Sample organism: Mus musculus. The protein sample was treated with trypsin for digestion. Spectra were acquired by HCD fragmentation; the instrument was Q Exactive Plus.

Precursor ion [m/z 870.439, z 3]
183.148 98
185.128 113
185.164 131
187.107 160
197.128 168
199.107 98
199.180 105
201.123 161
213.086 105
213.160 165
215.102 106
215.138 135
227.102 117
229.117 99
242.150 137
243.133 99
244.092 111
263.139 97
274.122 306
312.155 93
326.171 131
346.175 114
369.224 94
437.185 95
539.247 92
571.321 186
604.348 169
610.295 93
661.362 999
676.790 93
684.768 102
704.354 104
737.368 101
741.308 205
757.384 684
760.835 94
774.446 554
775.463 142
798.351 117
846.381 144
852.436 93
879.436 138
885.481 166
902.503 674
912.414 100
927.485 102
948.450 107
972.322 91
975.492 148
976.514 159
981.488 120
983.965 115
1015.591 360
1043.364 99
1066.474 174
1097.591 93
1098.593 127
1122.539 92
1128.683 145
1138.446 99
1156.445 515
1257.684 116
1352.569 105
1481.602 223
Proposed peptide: IASC(cam)WNHDGDPVELLQIGSQLTR 90%
Formula: C112H177N33O37S
Calculated mass: 2608.2704 Da
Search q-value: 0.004
Protein's organism: Mus musculus
Observed mass: 2608.295 Da
Specificity: one end was not made by the enzyme
Labelled peaks:
mz,ion
604.348,y5+
661.362,y6+
774.446,y7+
902.503,y8+
1015.591,y9+
1128.683,y10+
185.128,b2+
1156.445,b10+
1352.569,b12+
676.790,b12++
1481.602,b13+
741.308,b13++
885.481,y8-NH3+
1138.446,b10-H2O+
312.155,int(DPV)
326.171,int(PVE)